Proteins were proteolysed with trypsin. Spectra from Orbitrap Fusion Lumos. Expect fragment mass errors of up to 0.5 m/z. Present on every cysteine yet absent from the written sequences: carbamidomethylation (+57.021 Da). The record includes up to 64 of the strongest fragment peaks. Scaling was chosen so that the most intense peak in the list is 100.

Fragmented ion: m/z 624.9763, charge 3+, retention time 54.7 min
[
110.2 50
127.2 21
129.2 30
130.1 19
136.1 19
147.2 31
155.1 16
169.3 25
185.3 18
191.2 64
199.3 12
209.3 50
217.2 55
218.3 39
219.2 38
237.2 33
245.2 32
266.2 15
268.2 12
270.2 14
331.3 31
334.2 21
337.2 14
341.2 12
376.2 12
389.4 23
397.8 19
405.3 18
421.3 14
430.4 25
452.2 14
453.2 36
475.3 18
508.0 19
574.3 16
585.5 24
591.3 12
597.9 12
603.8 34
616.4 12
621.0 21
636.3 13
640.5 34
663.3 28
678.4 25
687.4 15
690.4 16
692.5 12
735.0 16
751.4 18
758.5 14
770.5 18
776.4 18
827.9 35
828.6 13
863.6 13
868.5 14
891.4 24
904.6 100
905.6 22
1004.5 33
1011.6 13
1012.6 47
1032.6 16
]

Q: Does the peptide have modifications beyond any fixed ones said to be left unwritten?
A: Modified: yes (oxidation on M1).

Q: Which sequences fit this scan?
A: M(+15.99)ADAIDAHQPDYVVLAK (confident)

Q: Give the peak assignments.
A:
147.2,y1
331.3,y3
430.4,y4
692.5,y6
904.6,y8
453.2,y8++
1032.6,y9
585.5,y10++
621.0,y11++
678.4,y12++
735.0,y13++
770.5,y14++
827.9,y15++
863.6,y16++
334.2,b3
405.3,b4
421.3,b8++
591.3,b11++
828.6,b15++
129.2,y1-H2O
191.2,a2
110.2,imm. H
136.1,imm. Y
905.6,y8 iso1

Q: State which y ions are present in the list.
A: y1, y3, y4, y6, y8, y9, y10, y11, y12, y13, y14, y15 and y16.

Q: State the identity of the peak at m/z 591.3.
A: The ion b11++ accounts for m/z 591.3: the first 11 residues (MADAIDAHQPD), charge 2+.